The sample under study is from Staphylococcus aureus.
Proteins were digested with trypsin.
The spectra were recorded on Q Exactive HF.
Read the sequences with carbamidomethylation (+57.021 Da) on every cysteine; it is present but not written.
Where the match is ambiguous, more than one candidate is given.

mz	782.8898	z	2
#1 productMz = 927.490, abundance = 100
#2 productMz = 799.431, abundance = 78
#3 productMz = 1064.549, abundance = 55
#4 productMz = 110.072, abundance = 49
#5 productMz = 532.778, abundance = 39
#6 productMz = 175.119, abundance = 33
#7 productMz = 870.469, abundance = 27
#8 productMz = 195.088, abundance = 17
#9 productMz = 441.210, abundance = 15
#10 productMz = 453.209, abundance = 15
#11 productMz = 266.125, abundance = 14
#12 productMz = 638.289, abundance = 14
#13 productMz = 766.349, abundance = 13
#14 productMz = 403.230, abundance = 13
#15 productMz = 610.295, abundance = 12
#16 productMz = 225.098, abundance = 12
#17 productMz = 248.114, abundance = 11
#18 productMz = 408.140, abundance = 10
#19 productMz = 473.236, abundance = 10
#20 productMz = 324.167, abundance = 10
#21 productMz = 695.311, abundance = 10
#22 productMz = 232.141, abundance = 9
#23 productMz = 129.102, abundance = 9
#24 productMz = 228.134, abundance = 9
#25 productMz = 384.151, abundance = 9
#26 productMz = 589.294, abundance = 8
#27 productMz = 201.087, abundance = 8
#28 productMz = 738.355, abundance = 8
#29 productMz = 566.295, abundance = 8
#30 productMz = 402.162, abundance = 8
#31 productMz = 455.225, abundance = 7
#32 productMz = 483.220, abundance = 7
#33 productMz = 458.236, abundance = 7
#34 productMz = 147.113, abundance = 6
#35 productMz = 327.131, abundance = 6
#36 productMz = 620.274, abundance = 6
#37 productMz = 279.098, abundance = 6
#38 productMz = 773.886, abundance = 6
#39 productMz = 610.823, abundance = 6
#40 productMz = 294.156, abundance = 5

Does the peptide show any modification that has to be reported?
Yes, the following: deamidation on N4.

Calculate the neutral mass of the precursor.
1563.765 Da; that is (m/z − 1.00728) times 2.

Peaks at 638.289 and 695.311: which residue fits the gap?
The gap is 57.022, which matches glycine (G), residue mass 57.021.

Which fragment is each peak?
  110.072 Imm-H
  175.119 y1+
  195.088 internal HG
  266.125 internal HGA
  294.156 internal GVH
  327.131 b4-H2O+
  384.151 b5-H2O+
  402.162 b5+
  403.230 y3+
  483.220 b6-H2O+
  532.778 y10++
  589.294 y5+
  610.295 a7+
  610.823 y12++
  620.274 b7-H2O+
  638.289 b7+
  695.311 b8+
  738.355 a9+
  766.349 b9+
  773.886 prec-H2O++
  799.431 y7+
  870.469 y8+
  927.490 y9+
  1064.549 y10+

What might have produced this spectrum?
{"AGTN(deam)GVHGAPLGEVER": 0.95}

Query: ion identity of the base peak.
The ion y9+ accounts for m/z 927.490: the last 9 residues (GAPLGEVER), charge 1+.